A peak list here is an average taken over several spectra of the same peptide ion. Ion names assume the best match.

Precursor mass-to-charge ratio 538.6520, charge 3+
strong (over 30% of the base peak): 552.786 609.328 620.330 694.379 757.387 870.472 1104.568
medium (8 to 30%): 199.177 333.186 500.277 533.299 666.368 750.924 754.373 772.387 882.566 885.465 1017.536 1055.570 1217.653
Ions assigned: y12²⁺ (694.379), y6 (757.387), y10²⁺ (609.328), y7 (870.472), y9 (1104.568), y5 (620.330), y9²⁺ (552.786), y13²⁺ (750.924), y8 (1017.536), y10 (1217.653), y2 (333.186), a2 (199.177), y4 (533.299)
Rank 1: LLGILSFIHSTVWK (0.99)
Calculated mass: 1612.9341 Da
Matched intensity: 86%
Order not shown by the fragments: G3-I4, T11-V12, W13-K14

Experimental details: Species sampled: Zea mays. Fragmentation was done with CID.